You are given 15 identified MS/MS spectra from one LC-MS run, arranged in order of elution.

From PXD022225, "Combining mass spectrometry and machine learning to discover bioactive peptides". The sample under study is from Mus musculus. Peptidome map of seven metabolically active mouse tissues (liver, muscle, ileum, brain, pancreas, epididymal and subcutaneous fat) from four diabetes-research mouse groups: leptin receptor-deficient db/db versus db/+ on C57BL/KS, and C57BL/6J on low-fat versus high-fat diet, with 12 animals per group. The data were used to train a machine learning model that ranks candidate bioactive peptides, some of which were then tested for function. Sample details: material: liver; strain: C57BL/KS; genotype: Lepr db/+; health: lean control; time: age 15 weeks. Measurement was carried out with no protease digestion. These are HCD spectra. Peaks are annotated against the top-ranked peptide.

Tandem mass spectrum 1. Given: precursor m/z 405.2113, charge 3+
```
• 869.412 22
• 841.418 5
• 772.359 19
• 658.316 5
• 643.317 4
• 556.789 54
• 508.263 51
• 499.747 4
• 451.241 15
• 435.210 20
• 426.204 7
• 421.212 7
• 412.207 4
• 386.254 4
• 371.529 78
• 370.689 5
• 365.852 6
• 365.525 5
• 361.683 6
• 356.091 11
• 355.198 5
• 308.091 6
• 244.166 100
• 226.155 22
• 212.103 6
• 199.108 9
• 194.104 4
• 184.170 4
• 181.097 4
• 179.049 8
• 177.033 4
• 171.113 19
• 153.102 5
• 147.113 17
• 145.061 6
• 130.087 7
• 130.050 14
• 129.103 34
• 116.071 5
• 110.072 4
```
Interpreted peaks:
| m/z | ion |
|---|---|
| 129.10 | y1-H2O |
| 130.09 | y1-NH3 |
| 147.11 | y1 |
| 171.11 | a2 |
| 181.10 | b2-H2O |
| 199.11 | b2 |
| 212.10 | int PN |
| 226.16 | y2-H2O |
| 244.17 | y2 |
| 355.20 | y3-H2O |
| 361.68 | b7-H2O^2+ |
| 370.69 | b7^2+ |
| 371.53 | y10^3+ |
| 412.21 | b8-H2O^2+ |
| 421.21 | b8^2+ |
| 451.24 | y8^2+ |
| 499.75 | y9-NH3^2+ |
| 508.26 | y9^2+ |
| 556.79 | y10^2+ |
| 643.32 | b6 |
| 841.42 | b8 |
Candidate sequences:
- TPNSRSPTEPK 99%
Elemental formula: C50H84N16O19 | Theoretical neutral mass: 1212.6099 Da | Residues the ladder does not order: S4-S6

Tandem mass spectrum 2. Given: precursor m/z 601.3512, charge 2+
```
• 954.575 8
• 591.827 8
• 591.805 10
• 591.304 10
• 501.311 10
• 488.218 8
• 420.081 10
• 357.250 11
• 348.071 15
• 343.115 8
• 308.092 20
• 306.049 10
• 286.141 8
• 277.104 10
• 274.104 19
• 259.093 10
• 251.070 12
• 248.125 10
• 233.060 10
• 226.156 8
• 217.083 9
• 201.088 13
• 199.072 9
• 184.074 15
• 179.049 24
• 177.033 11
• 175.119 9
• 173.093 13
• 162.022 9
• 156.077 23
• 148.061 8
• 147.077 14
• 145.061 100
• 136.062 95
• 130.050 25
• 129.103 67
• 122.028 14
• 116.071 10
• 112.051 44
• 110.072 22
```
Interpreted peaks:
| m/z | ion |
|---|---|
| 130.05 | y1-NH3 |
| 147.08 | y1 |
| 173.09 | a2 |
| 201.09 | b2 |
| 248.13 | y2 |
| 501.31 | y8^2+ |
| 954.58 | b8 |
Candidate sequences:
- AEEVKRLKTQ 90%
Elemental formula: C51H92N16O17 | Theoretical neutral mass: 1200.6826 Da | Residues the ladder does not order: A1-E2, E3-K8

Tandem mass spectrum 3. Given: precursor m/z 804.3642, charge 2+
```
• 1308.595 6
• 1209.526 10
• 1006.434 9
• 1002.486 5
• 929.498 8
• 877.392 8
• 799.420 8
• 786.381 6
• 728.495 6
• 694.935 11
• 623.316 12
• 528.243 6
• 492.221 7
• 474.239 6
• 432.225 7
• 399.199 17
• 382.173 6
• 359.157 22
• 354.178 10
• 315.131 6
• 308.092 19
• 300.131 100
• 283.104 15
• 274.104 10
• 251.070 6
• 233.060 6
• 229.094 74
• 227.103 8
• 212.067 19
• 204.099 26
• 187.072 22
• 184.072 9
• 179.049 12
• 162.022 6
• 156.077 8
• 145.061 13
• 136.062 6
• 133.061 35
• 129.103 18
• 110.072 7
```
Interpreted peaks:
| m/z | ion |
|---|---|
| 133.06 | y1 |
| 145.06 | int SG |
| 187.07 | y2-NH3 |
| 204.10 | y2 |
| 212.07 | b2-NH3 |
| 229.09 | b2 |
| 274.10 | int SGE |
| 283.10 | b3-NH3 |
| 300.13 | b3 |
| 315.13 | y3-H2O |
| 382.17 | b4-NH3 |
| 399.20 | b4 |
| 528.24 | b5 |
| 1002.49 | b10 |
| 1209.53 | y12 |
| 1308.60 | y13 |
Candidate sequences:
- NNAVESKTSASGEEAN 90%
Elemental formula: C62H102N20O30 | Theoretical neutral mass: 1606.7071 Da | Residues the ladder does not order: S6-A10, S11-E14

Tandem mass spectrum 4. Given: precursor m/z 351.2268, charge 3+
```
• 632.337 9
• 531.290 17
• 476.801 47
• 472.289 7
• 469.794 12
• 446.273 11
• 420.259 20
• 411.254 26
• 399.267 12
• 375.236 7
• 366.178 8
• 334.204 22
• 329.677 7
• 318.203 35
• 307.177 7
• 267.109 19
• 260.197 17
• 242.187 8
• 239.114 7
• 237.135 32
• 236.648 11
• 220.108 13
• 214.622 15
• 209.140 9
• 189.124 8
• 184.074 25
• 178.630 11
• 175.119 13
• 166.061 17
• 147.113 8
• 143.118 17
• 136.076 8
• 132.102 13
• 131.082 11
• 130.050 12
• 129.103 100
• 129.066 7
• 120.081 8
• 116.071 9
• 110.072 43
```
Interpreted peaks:
| m/z | ion |
|---|---|
| 110.07 | H immonium |
| 132.10 | y1 |
| 178.63 | y3-NH3^2+ |
| 209.14 | a2 |
| 237.14 | b2 |
| 242.19 | y2-H2O |
| 260.20 | y2 |
| 318.20 | y8^3+ |
| 366.18 | b3 |
| 399.27 | y7-H2O^2+ |
| 476.80 | y8^2+ |
Candidate sequences:
- VHEGKKIKL 99%
Elemental formula: C48H86N14O12 | Theoretical neutral mass: 1050.6550 Da | Residues the ladder does not order: G4-I7

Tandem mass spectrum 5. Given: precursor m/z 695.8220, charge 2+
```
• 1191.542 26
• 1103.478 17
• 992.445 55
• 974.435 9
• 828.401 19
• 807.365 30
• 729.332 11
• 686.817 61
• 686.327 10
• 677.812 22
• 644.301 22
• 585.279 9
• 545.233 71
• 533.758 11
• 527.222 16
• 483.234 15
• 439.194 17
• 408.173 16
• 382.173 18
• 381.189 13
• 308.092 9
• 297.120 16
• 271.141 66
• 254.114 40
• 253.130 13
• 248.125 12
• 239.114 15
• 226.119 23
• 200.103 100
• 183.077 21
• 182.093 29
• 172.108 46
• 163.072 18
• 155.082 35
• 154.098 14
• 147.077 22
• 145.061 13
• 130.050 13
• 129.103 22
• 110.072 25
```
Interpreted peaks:
| m/z | ion |
|---|---|
| 110.07 | H immonium |
| 145.06 | y2-H2O |
| 163.07 | y2 |
| 172.11 | a2 |
| 182.09 | b2-H2O |
| 183.08 | b2-NH3 |
| 200.10 | b2 |
| 239.11 | int HT |
| 253.13 | b3-H2O |
| 254.11 | b3-NH3 |
| 271.14 | b3 |
| 381.19 | b4-H2O |
| 382.17 | b4-NH3 |
| 408.17 | y5 |
| 439.19 | b5-NH3 |
| 483.23 | b9-H2O^2+ |
| 527.22 | y6-H2O |
| 533.76 | b10-H2O^2+ |
| 545.23 | y6 |
| 644.30 | y7 |
| 686.82 | prec-H2O^2+ |
| 729.33 | b7-H2O |
| 807.37 | y8 |
| 828.40 | b8-H2O |
| 974.44 | y10-H2O |
| 992.45 | y10 |
| 1103.48 | y11-NH3 |
| 1191.54 | y12 |
Candidate sequences:
- QAAQGQYVHTGSSG 99%
Elemental formula: C57H87N19O22 | Theoretical neutral mass: 1389.6273 Da | Residues the ladder does not order: Q1-A2, G5-Q6, T10-S12, S13-G14

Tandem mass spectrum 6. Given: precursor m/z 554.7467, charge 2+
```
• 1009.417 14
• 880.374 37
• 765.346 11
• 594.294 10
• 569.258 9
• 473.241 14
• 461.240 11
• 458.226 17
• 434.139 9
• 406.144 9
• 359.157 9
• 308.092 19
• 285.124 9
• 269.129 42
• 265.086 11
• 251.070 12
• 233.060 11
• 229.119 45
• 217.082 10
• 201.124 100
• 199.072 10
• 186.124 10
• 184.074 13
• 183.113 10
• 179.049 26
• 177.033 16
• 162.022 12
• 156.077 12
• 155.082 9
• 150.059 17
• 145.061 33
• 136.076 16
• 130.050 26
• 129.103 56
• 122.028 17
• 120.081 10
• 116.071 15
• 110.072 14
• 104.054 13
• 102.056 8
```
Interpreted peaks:
| m/z | ion |
|---|---|
| 102.06 | E immonium |
| 104.05 | M immonium |
| 150.06 | y1 |
| 201.12 | a2 |
| 229.12 | b2 |
| 265.09 | y2 |
| 359.16 | int DDK |
| 458.23 | int DDKV |
| 569.26 | b5-H2O |
| 765.35 | y7 |
| 880.37 | y8 |
| 1009.42 | y9 |
Candidate sequences:
- VEDDKVGTDM 99%
Elemental formula: C44H73N11O20S | Theoretical neutral mass: 1107.4754 Da | Residues the ladder does not order: D4-T8

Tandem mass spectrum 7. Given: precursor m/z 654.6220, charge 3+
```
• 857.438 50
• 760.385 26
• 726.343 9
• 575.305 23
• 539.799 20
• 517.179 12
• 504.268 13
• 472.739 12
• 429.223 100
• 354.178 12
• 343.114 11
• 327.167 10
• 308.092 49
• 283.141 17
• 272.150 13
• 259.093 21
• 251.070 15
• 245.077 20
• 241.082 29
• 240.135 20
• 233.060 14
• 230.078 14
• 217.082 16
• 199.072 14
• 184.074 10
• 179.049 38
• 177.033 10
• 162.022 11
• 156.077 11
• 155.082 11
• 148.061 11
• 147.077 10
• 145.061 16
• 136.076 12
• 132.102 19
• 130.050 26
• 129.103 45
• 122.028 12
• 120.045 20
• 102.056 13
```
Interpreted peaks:
| m/z | ion |
|---|---|
| 102.06 | a1 |
| 132.10 | y1 |
| 240.14 | b2-H2O |
| 283.14 | int PGQ |
| 354.18 | int PGQA |
| 429.22 | y8^2+ |
| 472.74 | y9^2+ |
| 504.27 | y4 |
| 575.31 | y5 |
| 760.39 | y7 |
| 857.44 | y8 |
Candidate sequences:
- EKEEDEEESPGQAKDEL 90%
Elemental formula: C79H124N20O38 | Theoretical neutral mass: 1960.8385 Da | Residues the ladder does not order: E1-E8, G11-Q12, K14-E16

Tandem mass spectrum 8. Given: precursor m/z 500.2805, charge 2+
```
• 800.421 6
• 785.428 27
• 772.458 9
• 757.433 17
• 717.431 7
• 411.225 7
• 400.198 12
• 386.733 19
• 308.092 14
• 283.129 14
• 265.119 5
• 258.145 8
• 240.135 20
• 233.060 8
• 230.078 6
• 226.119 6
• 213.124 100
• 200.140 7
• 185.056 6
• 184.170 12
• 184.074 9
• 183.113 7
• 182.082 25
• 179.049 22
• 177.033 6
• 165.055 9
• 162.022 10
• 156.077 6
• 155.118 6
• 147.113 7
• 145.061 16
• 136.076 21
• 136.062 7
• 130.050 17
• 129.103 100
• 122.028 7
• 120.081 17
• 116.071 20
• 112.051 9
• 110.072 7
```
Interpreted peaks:
| m/z | ion |
|---|---|
| 120.08 | F immonium |
| 136.08 | Y immonium |
| 182.08 | y1 |
| 183.11 | b2-NH3 |
| 200.14 | b2 |
| 265.12 | y2-H2O |
| 283.13 | y2 |
| 411.23 | y3 |
| 717.43 | b6 |
| 800.42 | y6 |
Candidate sequences:
- KAFLEKTY 99%
Elemental formula: C48H74N10O13 | Theoretical neutral mass: 998.5437 Da | Residues the ladder does not order: K1-A2, F3-E5

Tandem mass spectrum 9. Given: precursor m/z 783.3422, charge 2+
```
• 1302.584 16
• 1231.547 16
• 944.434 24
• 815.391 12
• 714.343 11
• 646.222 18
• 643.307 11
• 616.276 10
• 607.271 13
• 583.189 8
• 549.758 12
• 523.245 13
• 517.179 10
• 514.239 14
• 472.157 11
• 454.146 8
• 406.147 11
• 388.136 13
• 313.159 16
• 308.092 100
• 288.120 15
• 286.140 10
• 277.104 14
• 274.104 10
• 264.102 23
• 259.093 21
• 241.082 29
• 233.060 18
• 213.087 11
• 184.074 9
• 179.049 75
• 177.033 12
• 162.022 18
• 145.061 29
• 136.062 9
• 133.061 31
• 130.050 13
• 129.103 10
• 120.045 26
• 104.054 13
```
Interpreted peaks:
| m/z | ion |
|---|---|
| 104.05 | M immonium |
| 133.06 | y1 |
| 264.10 | y2 |
| 288.12 | int DAT |
| 514.24 | b9-H2O^2+ |
| 523.25 | b9^2+ |
| 549.76 | b10-H2O^2+ |
| 607.27 | b11-H2O^2+ |
| 616.28 | b11^2+ |
| 643.31 | b5 |
| 714.34 | b6 |
| 815.39 | b7 |
| 944.43 | b8 |
| 1231.55 | b11 |
| 1302.58 | b12 |
Candidate sequences:
- RELEDATETADAMN 99%
Elemental formula: C61H100N18O28S | Theoretical neutral mass: 1564.6675 Da | Residues the ladder does not order: R1-D5, A10-D11

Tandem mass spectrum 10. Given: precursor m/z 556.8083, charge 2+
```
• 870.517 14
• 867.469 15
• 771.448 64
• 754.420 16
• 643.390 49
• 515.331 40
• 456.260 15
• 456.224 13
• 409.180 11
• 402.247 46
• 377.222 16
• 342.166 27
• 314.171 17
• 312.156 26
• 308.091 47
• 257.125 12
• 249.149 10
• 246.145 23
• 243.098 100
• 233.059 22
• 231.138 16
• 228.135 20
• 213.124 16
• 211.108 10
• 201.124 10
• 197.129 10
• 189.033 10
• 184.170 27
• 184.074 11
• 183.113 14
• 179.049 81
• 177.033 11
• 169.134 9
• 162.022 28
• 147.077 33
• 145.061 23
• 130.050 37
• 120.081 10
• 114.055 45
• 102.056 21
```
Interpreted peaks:
| m/z | ion |
|---|---|
| 102.06 | E immonium |
| 114.06 | b1 |
| 130.05 | y1-NH3 |
| 147.08 | y1 |
| 228.14 | y2-H2O |
| 243.10 | b2 |
| 246.15 | y2 |
| 257.13 | int QQ |
| 314.17 | a3 |
| 342.17 | b3 |
| 402.25 | y3 |
| 515.33 | y4 |
| 643.39 | y5 |
| 754.42 | y6-NH3 |
| 771.45 | y6 |
| 867.47 | b7 |
| 870.52 | y7 |
Candidate sequences:
- [+42.0106]-AEVQQLRVQ 99%
Elemental formula: C47H81N15O16 | Theoretical neutral mass: 1111.5986 Da | Residues the ladder does not order: none

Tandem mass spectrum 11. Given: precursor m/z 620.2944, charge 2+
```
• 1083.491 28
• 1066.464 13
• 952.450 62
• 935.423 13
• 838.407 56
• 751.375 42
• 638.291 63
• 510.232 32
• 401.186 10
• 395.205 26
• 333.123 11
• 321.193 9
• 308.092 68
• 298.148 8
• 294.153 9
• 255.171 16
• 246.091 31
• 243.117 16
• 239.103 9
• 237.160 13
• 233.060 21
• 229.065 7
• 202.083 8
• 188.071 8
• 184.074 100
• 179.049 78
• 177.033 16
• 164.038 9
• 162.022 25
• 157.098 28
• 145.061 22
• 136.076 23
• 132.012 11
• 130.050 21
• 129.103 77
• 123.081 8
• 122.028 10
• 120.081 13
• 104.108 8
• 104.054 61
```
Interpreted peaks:
| m/z | ion |
|---|---|
| 104.05 | M immonium |
| 129.10 | a2 |
| 136.08 | Y immonium |
| 157.10 | b2 |
| 184.07 | int NS-H2O |
| 202.08 | int NS |
| 239.10 | y2 |
| 246.09 | int MN |
| 333.12 | int MNS |
| 395.21 | y3 |
| 510.23 | y4 |
| 638.29 | y5 |
| 751.38 | y6 |
| 838.41 | y7 |
| 935.42 | y8-NH3 |
| 952.45 | y8 |
| 1066.46 | y9-NH3 |
| 1083.49 | y9 |
Candidate sequences:
- GVMNSLQDRYG 99%
Elemental formula: C51H82N16O18S | Theoretical neutral mass: 1238.5714 Da | Residues the ladder does not order: G1-V2, Y10-G11

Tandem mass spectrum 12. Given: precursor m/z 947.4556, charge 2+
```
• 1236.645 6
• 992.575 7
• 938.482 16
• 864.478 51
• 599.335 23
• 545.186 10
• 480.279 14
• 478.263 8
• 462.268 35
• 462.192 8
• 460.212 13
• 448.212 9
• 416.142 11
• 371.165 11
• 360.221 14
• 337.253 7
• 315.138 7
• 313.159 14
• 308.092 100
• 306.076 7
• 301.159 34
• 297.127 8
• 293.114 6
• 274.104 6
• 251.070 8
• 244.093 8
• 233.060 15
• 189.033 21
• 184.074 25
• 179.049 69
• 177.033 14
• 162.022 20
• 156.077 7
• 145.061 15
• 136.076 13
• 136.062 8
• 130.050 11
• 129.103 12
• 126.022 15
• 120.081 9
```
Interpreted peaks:
| m/z | ion |
|---|---|
| 130.05 | b1 |
| 416.14 | b4 |
| 545.19 | b5 |
| 599.34 | y5 |
| 864.48 | y8 |
| 992.58 | y9 |
| 1236.65 | y11 |
Candidate sequences:
- [+42.0106]-SDNGELEDKPPAPPVRM 90%
Elemental formula: C80H128N22O29S | Theoretical neutral mass: 1892.8938 Da | Residues the ladder does not order: D2-G4, E7-D8, P10-A12, P13-M17

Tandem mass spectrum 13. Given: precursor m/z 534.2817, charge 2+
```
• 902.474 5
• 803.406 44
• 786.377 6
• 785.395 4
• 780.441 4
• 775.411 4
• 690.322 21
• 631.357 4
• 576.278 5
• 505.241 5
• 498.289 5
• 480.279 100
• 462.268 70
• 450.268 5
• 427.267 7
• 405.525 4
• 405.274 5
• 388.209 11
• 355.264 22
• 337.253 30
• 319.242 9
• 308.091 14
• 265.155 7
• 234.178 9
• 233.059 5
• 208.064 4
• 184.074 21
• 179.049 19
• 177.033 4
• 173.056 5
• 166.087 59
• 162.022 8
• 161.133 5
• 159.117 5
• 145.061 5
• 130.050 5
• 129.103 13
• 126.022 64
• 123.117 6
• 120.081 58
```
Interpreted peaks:
| m/z | ion |
|---|---|
| 120.08 | F immonium |
| 145.06 | a2 |
| 166.09 | y1 |
| 173.06 | b2 |
| 265.16 | y2 |
| 427.27 | int KANL |
| 505.24 | b5 |
| 576.28 | b6 |
| 690.32 | b7 |
| 775.41 | a8 |
| 785.40 | b8-H2O |
| 786.38 | b8-NH3 |
| 803.41 | b8 |
| 902.47 | b9 |
Candidate sequences:
- GDGFKANLVF 99%
Elemental formula: C50H74N12O14 | Theoretical neutral mass: 1066.5447 Da | Residues the ladder does not order: G1-D2, G3-K5

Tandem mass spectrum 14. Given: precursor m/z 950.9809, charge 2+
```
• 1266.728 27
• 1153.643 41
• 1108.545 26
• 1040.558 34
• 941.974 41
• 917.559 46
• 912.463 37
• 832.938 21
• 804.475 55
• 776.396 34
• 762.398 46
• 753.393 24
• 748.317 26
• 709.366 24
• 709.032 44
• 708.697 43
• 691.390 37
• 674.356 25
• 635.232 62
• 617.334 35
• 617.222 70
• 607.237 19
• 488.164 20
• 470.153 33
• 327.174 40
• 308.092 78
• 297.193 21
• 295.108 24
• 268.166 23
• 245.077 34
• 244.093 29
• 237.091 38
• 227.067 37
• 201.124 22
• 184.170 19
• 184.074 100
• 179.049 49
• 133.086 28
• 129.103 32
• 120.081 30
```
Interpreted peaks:
| m/z | ion |
|---|---|
| 120.08 | F immonium |
| 201.12 | int LS |
| 227.07 | b2-H2O |
| 237.09 | y2 |
| 244.09 | int EN |
| 245.08 | b2 |
| 268.17 | int PGI |
| 470.15 | b4-H2O |
| 488.16 | b4 |
| 607.24 | a5 |
| 617.22 | b5-H2O |
| 617.33 | y6 |
| 635.23 | b5 |
| 674.36 | y7 |
| 748.32 | b6 |
| 776.40 | b14^2+ |
| 832.94 | b15^2+ |
| 912.46 | y9 |
| 941.97 | prec-H2O^2+ |
| 1040.56 | y10 |
| 1108.55 | b9-H2O |
| 1153.64 | y11 |
| 1266.73 | y12 |
Candidate sequences:
- EDENFILKHTGPGILSM 99%
Elemental formula: C84H133N21O27S | Theoretical neutral mass: 1899.9400 Da | Residues the ladder does not order: E1-D2, E3-N4, H9-T10, P12-I14, S16-M17

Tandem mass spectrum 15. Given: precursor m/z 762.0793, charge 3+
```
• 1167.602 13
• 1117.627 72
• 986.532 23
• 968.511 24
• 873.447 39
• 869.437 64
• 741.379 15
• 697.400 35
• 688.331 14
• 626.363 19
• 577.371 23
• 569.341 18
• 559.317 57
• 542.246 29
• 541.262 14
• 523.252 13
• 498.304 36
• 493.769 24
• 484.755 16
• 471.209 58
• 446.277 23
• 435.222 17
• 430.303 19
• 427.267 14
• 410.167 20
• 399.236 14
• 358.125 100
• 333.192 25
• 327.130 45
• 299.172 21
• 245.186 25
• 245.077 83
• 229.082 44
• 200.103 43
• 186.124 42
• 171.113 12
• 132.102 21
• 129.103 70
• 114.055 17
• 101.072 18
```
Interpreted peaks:
| m/z | ion |
|---|---|
| 101.07 | Q immonium |
| 114.06 | b1 |
| 132.10 | y1 |
| 171.11 | int VA |
| 186.12 | int GK |
| 200.10 | int AQ |
| 229.08 | b2 |
| 245.08 | int DE |
| 245.19 | y2 |
| 299.17 | int AQV |
| 327.13 | int PGGD |
| 333.19 | int FGK |
| 358.13 | b3 |
| 399.24 | int AKAQ |
| 427.27 | int KAQV |
| 430.30 | y4 |
| 435.22 | b8^2+ |
| 446.28 | int IFGK |
| 471.21 | b4 |
| 484.76 | b9^2+ |
| 541.26 | int PGGDTI |
| 542.25 | b5 |
| 559.32 | y11^2+ |
| 577.37 | y5 |
| 741.38 | b7 |
| 869.44 | b8 |
| 968.51 | b9 |
| 1117.63 | y11 |
| 1167.60 | b11 |
Candidate sequences:
- [+42.0106]-ADEIAKAQVAQPGGDTIFGKII 99%
Elemental formula: C102H166N26O33 | Theoretical neutral mass: 2283.2111 Da | Residues the ladder does not order: K6-A7, A10-Q11, P12-I17, G19-K20